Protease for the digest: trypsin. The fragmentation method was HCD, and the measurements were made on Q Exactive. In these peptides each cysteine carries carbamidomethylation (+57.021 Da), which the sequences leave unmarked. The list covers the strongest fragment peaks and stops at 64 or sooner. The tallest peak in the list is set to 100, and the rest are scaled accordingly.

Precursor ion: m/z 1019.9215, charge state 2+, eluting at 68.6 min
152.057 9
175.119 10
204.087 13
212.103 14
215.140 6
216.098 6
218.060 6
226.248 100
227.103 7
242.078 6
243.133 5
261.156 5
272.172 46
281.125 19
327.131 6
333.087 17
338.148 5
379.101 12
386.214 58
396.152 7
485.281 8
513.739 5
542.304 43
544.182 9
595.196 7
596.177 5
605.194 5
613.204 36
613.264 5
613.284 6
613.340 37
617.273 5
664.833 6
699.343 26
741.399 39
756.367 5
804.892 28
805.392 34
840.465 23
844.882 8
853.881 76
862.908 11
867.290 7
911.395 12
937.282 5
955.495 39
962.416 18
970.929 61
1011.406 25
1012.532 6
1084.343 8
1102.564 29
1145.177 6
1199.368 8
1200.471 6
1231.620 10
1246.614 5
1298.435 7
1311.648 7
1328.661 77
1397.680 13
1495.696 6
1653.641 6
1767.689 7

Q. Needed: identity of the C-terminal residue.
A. R (arginine).

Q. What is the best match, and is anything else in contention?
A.
- GCDPNS(ph)PEFDVQAGVNPR	firm, 99%

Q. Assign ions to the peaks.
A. 175.119 is y1, 272.172 is y2, 386.214 is y3, 485.281 is y4, 542.304 is y5, 613.340 is y6, 741.399 is y7, 840.465 is y8, 955.495 is y9, 1102.564 is y10, 1328.661 is y12, 664.833 is y12²⁺, 853.881 is y15²⁺, 911.395 is y16²⁺, 218.060 is b2, 333.087 is b3, 544.182 is b5, 937.282 is b8, 1084.343 is b9, 1199.368 is b10, 1298.435 is b11, 1397.680 is y13-H3PO4, 699.343 is y13-H3PO4²⁺, 756.367 is y14-H3PO4²⁺, 804.892 is y15-H3PO4²⁺, 844.882 is y15-H2O²⁺, 613.204 is b6-H3PO4, 1200.471 is b11-H3PO4, 970.929 is precursor-H3PO4²⁺, 1011.406 is precursor-NH3²⁺, 212.103 is int. PN, 227.103 is int. PE, 327.131 is int. DPN, 379.101 is int. PNS(ph), 605.194 is int. PNS(ph)PE, 805.392 is y15-H3PO4²⁺ M+1